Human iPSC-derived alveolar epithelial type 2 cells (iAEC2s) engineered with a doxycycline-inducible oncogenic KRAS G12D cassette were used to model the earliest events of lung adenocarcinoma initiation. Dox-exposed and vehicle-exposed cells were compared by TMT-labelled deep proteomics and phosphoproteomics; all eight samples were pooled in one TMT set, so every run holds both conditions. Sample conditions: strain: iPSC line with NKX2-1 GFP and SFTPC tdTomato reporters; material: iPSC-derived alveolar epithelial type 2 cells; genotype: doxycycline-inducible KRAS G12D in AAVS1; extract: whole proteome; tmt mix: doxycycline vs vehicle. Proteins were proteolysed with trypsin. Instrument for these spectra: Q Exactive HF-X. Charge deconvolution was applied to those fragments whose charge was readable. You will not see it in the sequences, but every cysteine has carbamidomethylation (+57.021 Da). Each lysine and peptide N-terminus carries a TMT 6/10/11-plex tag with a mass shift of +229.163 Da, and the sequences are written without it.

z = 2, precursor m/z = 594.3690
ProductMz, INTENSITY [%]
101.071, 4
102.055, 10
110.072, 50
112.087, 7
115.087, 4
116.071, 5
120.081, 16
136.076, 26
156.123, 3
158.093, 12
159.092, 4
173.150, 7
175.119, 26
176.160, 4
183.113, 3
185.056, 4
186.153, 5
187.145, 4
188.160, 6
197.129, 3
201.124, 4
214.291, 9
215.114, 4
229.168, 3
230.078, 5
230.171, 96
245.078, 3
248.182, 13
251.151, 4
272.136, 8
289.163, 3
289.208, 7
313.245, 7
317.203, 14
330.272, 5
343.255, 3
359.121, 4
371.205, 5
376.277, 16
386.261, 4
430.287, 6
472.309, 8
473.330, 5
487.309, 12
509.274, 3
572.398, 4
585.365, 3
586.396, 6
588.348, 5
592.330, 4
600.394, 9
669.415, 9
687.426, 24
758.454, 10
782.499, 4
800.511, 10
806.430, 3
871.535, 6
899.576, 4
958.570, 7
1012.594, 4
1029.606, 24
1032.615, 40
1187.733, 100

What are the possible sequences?
SLGISIVGGR
Confidence: confident, 99%
Runners-up: -

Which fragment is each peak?
- immonium R-NH3, 112.087
- y1-NH3+, 158.093
- y1+, 175.119
- y2-NH3+, 215.114
- cleaved tag, 230.171
- y3-NH3+, 272.136
- y3+, 289.163
- a1+, 289.208
- b1+, 317.203
- y4-NH3+, 371.205
- b2+, 430.287
- b3+, 487.309
- a4+, 572.398
- prec-H2O++, 585.365
- y6+, 588.348
- b4+, 600.394
- b5-H2O+, 669.415
- b5+, 687.426
- y8+, 758.454
- b6-H2O+, 782.499
- b6+, 800.511
- y9+, 871.535
- b7+, 899.576
- prec+, 1187.733